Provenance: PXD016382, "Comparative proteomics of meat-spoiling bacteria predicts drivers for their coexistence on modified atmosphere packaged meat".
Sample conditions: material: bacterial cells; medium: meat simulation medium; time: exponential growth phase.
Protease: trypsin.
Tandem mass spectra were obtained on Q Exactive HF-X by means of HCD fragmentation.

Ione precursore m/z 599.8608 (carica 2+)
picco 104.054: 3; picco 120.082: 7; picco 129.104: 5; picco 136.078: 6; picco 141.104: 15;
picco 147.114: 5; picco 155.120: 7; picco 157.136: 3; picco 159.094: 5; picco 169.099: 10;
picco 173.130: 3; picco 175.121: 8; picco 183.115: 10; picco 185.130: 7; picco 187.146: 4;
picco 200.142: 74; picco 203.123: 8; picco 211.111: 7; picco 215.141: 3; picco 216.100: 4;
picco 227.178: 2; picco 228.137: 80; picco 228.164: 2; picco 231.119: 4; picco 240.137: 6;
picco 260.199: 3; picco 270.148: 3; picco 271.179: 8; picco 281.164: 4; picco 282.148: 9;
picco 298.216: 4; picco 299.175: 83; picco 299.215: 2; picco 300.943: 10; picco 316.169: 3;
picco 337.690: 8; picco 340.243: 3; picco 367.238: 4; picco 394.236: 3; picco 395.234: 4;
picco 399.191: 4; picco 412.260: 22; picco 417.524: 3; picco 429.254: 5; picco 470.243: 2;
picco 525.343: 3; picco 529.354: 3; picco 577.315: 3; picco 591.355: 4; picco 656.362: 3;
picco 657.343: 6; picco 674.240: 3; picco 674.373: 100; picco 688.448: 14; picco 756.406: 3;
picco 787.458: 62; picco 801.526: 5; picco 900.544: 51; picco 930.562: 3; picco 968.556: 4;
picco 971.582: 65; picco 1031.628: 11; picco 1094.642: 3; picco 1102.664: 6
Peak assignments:
175.121 → y1 +R
577.315 → y5
674.373 → y6 +P
337.690 → y6^2
787.458 → y7 +L
394.236 → y7^2
900.544 → y8 +I
971.582 → y9 +A
228.137 → b2 +NL
299.175 → b3 +A
412.260 → b4 +I
525.343 → b5 +L
429.254 → y4-17
656.362 → y6-18
657.343 → y6-17
211.111 → b2-17
281.164 → b3-18
282.148 → b3-17
395.234 → b4-17
200.142 → a2
271.179 → a3
157.136 → int LA-28
185.130 → int LA
187.146 → int TI-28
215.141 → int TI
227.178 → int IL
298.216 → int LAI
104.054 → imm(M)
Assignment: NLAILPMGTIR - 99%
Chemical formula: C53H95N15O14S
Theoretical neutral mass: 1197.6904 Da
Error: +13.9 ppm
Explained intensity: 76%
Bonds covered: 6 of 10
Species: Leuconostoc gasicomitatum
Measured neutral mass: 1197.707 Da
Order not fixed by the main ion series: N1-L2, M7-I10